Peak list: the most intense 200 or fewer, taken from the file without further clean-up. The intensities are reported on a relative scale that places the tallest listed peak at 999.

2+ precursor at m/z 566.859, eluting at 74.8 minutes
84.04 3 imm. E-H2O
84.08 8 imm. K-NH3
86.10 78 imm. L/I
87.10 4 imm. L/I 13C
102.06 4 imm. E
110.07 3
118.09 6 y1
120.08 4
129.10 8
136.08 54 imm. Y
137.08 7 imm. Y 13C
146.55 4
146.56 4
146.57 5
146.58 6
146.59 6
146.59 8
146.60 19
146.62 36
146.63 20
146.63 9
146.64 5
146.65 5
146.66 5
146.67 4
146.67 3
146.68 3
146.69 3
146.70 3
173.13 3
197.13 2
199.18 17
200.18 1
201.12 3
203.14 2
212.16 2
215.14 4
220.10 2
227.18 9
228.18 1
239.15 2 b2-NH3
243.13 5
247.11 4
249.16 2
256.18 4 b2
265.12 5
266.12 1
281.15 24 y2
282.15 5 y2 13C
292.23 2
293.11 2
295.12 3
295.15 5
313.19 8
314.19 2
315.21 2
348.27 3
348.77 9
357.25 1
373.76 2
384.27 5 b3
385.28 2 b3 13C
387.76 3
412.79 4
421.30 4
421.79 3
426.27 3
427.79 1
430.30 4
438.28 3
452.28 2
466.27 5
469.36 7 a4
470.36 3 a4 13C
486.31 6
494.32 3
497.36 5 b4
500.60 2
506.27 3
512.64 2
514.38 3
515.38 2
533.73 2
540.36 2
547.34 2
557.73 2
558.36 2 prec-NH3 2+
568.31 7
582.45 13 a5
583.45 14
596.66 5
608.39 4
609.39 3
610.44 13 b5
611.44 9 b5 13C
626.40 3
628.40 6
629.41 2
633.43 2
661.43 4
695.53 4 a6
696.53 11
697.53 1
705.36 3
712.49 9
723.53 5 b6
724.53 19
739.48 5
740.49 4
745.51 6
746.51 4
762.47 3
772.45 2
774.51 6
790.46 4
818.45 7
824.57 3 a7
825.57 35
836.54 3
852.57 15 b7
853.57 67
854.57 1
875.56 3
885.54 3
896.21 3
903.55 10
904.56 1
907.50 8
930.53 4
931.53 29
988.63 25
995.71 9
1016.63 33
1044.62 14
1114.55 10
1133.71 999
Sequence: RVKLILEYV
ID confidence: 90%
Modifications: none; Monoisotopic mass: 1131.7016 Da; Bond coverage: 7 of 8; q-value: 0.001; Taxon: Homo sapiens; Measured neutral mass: 1131.703 Da

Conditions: The sample was obtained from Homo sapiens. Conditions of this sample: run type: fraction series; strain: SK-N-MC expressing HLA-A*02:01; material: cells; health: Ewing sarcoma; treatment: untreated; extract: HLA class I peptides (bb7.2 immunoprecipitation); fraction: 2. Keep in mind that nobody digested this sample with a protease before measuring it. MS used: Orbitrap Fusion.